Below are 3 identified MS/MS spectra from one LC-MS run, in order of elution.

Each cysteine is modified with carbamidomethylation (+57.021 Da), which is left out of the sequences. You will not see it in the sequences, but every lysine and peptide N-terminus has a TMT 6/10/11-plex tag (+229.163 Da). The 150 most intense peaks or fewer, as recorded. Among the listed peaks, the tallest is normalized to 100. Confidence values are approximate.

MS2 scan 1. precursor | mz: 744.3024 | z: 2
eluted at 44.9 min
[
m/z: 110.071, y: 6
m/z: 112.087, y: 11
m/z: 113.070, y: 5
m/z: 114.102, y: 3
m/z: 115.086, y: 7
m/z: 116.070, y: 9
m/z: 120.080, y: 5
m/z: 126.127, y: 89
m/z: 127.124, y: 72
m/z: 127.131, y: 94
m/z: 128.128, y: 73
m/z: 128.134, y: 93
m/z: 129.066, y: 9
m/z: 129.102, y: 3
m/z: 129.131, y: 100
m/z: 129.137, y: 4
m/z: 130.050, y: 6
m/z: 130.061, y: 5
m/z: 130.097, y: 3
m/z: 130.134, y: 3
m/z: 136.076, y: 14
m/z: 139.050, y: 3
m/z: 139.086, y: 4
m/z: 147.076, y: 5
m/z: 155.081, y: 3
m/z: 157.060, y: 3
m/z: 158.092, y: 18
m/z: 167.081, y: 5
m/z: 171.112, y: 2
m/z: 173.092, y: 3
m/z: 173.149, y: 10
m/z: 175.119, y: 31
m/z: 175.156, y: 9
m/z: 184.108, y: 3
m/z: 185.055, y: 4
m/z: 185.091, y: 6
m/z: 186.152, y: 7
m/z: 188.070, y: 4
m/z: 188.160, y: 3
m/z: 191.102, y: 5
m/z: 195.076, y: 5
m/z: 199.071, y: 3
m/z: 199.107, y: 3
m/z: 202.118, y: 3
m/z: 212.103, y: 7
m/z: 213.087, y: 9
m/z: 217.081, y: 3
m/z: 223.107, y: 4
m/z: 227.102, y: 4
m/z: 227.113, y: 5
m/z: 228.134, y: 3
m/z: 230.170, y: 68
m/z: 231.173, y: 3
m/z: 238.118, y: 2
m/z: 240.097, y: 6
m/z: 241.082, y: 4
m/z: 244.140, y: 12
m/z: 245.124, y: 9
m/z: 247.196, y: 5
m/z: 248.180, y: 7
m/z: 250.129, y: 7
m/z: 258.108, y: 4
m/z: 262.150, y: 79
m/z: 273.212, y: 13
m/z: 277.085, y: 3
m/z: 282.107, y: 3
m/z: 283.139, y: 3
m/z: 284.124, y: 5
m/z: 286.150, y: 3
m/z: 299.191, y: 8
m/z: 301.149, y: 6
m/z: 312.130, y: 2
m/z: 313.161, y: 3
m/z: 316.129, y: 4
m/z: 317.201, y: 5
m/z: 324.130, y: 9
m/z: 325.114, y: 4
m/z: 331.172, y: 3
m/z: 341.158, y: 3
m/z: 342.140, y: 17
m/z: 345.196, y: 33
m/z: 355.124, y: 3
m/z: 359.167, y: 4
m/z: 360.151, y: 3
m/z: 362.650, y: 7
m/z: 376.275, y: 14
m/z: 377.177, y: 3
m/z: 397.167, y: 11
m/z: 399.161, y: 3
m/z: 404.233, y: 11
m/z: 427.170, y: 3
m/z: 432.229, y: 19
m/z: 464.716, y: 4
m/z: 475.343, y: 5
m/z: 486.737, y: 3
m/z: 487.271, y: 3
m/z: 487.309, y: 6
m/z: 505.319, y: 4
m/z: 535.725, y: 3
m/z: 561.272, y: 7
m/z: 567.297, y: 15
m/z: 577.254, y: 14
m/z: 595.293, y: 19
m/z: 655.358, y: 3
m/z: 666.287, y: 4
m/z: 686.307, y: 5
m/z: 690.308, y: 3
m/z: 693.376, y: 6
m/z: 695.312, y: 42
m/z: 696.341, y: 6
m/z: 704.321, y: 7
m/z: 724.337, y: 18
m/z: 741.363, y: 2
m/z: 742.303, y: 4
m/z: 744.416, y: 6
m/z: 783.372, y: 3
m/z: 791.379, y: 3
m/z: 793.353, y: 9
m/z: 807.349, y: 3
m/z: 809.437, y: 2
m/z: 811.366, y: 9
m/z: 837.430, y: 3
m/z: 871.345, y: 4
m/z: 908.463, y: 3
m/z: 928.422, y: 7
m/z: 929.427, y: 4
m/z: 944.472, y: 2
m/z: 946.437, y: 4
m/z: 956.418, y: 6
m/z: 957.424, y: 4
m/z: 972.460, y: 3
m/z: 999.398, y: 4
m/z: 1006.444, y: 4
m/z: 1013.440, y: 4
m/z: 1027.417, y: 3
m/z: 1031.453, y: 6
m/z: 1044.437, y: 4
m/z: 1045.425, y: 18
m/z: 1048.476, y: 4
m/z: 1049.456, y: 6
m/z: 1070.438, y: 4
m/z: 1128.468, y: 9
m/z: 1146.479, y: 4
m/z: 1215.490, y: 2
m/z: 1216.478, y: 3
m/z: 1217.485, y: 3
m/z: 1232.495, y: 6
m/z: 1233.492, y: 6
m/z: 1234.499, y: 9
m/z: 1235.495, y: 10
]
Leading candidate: DSYESYGN[Deamidated]S[Phospho]R, 0.90
Elemental formula: C56[13C]4H88N14[15N]O27P
Labelled peaks: imm R-NH3 (112.09); reporter (126.13); reporter (127.12); reporter (127.13); reporter (128.13); reporter (128.13); reporter (129.13); reporter (129.14); reporter (130.13); imm Y (136.08); y1-NH3 (158.09); y1 (175.12); cleaved tag (230.17); cleaved tag+i (231.17); y2-H3PO4 (244.14); a1 (317.20); b1 (345.20); y3-H3PO4 (359.17); a2 (404.23); b2 (432.23); a3 (567.30); b3 (595.29); y6-H3PO4 (666.29); parent-H3PO4²⁺ (695.31); a4 (696.34); b4 (724.34); a5 (783.37); b5-H2O (793.35); b5 (811.37); b6-H2O (956.42); b6-H2O+i (957.42); b7-H2O (1013.44); b7 (1031.45); y9-H3PO4 (1045.43); b8-H2O (1128.47); b8 (1146.48); b9-H3PO4 (1215.49)

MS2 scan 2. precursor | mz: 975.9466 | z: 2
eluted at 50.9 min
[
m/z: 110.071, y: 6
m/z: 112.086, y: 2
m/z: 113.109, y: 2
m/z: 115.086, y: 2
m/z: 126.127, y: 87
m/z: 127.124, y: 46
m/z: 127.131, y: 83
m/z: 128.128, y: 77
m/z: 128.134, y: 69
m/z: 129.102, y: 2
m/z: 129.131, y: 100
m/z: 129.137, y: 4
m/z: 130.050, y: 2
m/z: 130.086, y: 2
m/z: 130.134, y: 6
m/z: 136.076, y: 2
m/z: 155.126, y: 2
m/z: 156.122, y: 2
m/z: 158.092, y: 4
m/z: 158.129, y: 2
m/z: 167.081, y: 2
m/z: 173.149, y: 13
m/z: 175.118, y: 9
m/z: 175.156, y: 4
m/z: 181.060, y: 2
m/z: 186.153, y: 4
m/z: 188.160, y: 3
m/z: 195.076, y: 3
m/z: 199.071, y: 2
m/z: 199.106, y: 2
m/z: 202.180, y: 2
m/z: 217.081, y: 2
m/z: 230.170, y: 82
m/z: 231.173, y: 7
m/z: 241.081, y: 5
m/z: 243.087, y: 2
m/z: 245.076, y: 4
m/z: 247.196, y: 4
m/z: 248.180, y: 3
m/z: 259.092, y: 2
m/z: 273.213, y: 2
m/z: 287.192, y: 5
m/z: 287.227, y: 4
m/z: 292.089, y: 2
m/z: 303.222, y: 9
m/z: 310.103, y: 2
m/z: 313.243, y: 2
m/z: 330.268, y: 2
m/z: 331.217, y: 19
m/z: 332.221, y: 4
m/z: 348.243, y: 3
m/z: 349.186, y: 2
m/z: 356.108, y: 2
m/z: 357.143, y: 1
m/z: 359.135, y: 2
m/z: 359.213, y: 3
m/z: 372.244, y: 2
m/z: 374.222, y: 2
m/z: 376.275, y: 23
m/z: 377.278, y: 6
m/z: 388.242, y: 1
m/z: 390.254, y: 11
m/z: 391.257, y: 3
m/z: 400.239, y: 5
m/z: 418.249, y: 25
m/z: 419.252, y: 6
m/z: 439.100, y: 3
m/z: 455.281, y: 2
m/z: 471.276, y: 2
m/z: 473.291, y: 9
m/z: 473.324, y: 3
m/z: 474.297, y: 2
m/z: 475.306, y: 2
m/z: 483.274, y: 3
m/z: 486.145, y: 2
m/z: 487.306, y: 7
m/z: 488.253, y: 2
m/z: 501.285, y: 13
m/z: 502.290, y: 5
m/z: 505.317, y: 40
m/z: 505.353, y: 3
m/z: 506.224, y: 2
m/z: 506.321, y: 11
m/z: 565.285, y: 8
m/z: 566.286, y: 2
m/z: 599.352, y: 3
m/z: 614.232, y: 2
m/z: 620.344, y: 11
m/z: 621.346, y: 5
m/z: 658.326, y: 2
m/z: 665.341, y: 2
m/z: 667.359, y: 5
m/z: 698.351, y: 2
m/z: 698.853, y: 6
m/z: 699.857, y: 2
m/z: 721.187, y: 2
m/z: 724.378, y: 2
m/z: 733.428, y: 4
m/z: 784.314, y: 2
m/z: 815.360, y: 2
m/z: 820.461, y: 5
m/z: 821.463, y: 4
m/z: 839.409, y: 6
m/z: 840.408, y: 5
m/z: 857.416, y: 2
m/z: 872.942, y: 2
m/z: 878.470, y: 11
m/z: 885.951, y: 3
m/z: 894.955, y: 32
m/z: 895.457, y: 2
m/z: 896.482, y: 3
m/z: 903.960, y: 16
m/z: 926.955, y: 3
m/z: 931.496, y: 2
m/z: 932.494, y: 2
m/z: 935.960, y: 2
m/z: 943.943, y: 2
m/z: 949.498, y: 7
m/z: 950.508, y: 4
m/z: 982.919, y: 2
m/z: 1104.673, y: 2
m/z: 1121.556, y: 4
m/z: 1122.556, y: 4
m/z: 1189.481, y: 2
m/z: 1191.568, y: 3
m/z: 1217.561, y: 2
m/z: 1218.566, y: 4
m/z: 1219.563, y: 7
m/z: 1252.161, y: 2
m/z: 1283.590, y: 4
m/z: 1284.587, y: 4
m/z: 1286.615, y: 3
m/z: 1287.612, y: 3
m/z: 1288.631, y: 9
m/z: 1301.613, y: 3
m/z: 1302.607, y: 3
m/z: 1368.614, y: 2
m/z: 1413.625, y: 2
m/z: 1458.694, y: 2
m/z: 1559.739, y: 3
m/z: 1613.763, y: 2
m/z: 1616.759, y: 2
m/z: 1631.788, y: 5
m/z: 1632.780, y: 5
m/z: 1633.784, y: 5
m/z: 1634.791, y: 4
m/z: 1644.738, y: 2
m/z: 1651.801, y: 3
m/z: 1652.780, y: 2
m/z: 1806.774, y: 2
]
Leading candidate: TSM[Oxidation]PS[Phospho]GDESIDEK at M+1, 0.99
Elemental formula: C71[13C]8H131N16[15N]2O34PS; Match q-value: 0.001; From protein: DNA excision repair protein ERCC-6 (ERCC6, Q03468)
Labelled peaks: reporter (126.13); reporter (127.12); reporter (127.13); reporter (128.13); reporter (128.13); reporter (129.13); reporter (129.14); reporter (130.13); cleaved tag (230.17); cleaved tag+i (231.17); a1 (303.22); b1 (331.22); b1+i (332.22); y1 (376.28); y1+i (377.28); a2 (390.25); a2+i (391.26); b2-H2O (400.24); b2 (418.25); b2+i (419.25); y2-H2O (487.31); b3-CH4SO (501.29); b3-CH4SO+i (502.29); y2 (505.32); y2+i (506.32); b3 (565.29); b3+i (566.29); y3 (620.34); y3+i (621.35); y4 (733.43); y5 (820.46); y5+i (821.46); y6-H2O (931.50); y6-H2O+i (932.49); y6 (949.50); y6+i (950.51); y8 (1121.56); y8+i (1122.56); y10-H3PO4 (1287.61)

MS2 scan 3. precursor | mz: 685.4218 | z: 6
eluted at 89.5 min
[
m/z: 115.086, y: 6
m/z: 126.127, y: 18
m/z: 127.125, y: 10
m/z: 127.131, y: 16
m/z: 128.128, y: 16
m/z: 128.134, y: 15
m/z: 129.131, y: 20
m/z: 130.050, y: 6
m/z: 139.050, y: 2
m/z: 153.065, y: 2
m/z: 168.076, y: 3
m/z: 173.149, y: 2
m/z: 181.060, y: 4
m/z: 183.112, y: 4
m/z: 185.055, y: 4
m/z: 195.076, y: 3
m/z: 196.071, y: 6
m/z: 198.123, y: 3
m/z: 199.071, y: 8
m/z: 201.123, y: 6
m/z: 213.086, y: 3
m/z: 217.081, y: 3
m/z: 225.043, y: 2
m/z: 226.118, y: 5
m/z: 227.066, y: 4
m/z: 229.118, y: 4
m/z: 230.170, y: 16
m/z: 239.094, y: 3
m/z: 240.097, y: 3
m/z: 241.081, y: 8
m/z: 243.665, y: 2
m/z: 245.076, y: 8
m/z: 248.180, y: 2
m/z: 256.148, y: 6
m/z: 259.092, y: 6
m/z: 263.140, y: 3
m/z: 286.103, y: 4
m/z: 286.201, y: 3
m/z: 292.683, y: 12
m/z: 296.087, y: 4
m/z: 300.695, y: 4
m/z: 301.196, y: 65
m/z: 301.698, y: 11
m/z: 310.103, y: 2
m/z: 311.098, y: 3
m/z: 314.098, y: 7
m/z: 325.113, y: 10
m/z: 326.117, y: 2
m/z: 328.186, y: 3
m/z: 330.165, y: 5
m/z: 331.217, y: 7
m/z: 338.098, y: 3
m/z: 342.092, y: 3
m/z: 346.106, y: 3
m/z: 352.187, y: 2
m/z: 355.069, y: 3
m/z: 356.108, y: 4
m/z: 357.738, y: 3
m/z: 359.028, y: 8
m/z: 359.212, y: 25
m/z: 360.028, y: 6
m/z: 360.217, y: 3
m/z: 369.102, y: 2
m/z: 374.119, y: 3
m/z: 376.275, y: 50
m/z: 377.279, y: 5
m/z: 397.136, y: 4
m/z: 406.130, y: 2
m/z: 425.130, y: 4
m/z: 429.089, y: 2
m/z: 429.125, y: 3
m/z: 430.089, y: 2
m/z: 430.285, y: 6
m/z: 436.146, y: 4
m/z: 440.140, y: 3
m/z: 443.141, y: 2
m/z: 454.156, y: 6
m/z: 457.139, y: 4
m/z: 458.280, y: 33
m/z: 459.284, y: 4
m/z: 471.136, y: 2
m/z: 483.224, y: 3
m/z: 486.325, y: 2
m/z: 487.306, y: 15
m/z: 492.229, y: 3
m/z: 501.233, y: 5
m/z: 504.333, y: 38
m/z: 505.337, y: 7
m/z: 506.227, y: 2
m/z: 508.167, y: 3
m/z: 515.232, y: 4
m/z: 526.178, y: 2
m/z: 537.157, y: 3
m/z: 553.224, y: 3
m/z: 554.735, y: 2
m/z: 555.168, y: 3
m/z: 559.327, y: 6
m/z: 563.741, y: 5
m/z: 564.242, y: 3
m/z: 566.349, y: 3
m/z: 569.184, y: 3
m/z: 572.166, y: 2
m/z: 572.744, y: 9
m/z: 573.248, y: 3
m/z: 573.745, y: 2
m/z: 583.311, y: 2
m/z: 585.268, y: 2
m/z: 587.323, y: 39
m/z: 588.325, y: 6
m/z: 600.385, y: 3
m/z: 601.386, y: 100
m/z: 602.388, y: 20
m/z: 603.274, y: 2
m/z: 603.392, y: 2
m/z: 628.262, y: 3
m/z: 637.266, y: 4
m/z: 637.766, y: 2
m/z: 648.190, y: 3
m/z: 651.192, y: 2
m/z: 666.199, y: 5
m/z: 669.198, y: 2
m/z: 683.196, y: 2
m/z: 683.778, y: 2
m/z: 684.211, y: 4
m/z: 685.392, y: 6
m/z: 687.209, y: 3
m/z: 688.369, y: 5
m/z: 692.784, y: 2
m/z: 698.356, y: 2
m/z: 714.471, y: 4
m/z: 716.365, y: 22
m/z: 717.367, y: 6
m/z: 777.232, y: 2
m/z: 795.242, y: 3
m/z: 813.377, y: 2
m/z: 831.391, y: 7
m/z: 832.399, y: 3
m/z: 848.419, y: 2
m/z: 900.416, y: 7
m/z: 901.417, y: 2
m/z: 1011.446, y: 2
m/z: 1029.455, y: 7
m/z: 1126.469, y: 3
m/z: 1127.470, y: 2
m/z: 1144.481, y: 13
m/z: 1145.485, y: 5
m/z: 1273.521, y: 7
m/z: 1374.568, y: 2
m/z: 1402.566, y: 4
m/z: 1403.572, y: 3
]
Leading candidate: EVEEDS[Phospho]EDEEM[Oxidation]S[Phospho]EDEEDDS[Phospho]S[Phospho]GEEVVIPQK, 0.98
Elemental formula: C147[13C]8H245N33[15N]2O84P4S; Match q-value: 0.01; From protein: Nucleolin (NCL, P19338)
Labelled peaks: reporter (126.13); reporter (127.13); reporter (127.13); reporter (128.13); reporter (128.13); reporter (129.13); int(PQ-CO) (198.12); int(VE-CO) (201.12); int(ED-CO) (217.08); int(PQ) (226.12); int(ED-H2O) (227.07); int(VE) (229.12); cleaved tag (230.17); int(EE-H2O) (241.08); int(ED) (245.08); int(EE) (259.09); y3-NH3²⁺ (292.68); y3²⁺ (301.20); y3²⁺+i (301.70); int(EVV) (328.19); a1 (331.22); int(EED-H2O) (356.11); y4²⁺ (357.74); b1 (359.21); b1+i (360.22); int(EED) (374.12); y1 (376.28); y1+i (377.28); a2 (430.29); b2 (458.28); b2+i (459.28); y2-H2O (486.33); y2-NH3 (487.31); y2 (504.33); y2+i (505.34); a3 (559.33); b3 (587.32); b3+i (588.33); y3 (601.39); y3+i (602.39); y3+2i (603.39); a4 (688.37); b4-H2O (698.36); y4 (714.47); b4 (716.37); b4+i (717.37); b5-H2O (813.38); b5 (831.39); b5+i (832.40); b6-H3PO4 (900.42); b6-H3PO4+i (901.42); b7-H3PO4 (1029.46); b8-H3PO4 (1144.48); b8-H3PO4+i (1145.49); b9-H3PO4 (1273.52); b10-H3PO4 (1402.57); b10-H3PO4+i (1403.57)

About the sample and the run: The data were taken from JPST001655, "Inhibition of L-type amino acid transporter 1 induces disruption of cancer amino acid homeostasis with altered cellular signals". Species sampled: Homo sapiens. Experimental condition: material: biliary tract cancer cells; strain: KKU-100; time: 15 min; extract: Fe(III)-IMAC phosphopeptide enrichment. Peptides were generated by digestion with trypsin. Spectra from Q Exactive.